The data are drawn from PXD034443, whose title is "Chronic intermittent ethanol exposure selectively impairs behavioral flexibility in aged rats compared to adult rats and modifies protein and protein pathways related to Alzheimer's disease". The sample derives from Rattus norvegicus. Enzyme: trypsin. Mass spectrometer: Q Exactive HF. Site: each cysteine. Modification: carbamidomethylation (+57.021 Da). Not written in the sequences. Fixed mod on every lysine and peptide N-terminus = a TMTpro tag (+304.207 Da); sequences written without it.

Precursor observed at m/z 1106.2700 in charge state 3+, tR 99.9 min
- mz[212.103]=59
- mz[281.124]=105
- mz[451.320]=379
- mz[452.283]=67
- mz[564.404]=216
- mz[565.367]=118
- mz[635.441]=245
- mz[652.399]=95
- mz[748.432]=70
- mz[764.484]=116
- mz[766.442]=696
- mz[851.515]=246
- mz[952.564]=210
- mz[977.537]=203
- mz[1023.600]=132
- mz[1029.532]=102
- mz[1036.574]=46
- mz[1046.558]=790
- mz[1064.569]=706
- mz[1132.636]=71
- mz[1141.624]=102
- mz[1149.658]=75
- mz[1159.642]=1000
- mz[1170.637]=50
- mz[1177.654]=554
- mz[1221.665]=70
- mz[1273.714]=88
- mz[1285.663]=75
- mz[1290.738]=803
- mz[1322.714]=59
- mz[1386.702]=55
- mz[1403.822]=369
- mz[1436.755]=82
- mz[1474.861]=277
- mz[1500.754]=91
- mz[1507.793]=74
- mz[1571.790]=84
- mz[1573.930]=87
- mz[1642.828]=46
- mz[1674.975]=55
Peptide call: FISNPNSIILAVTAANTDM[Oxidation]ATSEALK (confidence 0.99)
Chemical formula: C133[13C]14H244N32[15N]4O47S; Theoretical neutral mass: 3315.7881 Da; Mass error: +0.0 ppm; Explained intensity: 96%; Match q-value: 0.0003; Organism: Rattus norvegicus; Neutral mass: 3315.788 Da
Labelled peaks:
451.320	y1
564.404	y2
635.441	y3
764.484	y4
851.515	y5
952.564	y6
1023.600	y7
1170.637	y8
1285.663	y9
1386.702	y10
1500.754	y11
1571.790	y12
1642.828	y13
452.283	b1
565.367	b2
652.399	b3
766.442	b4
977.537	b6
1064.569	b7
1177.654	b8
1290.738	b9
1403.822	b10
1474.861	b11
1573.930	b12
1674.975	b13
1221.665	y9-CH4SO
1322.714	y10-CH4SO
1436.755	y11-CH4SO
1507.793	y12-CH4SO
748.432	b4-H2O
1046.558	b7-H2O
1159.642	b8-H2O
1273.714	b9-NH3
1036.574	a7
1149.658	a8
212.103	internal NP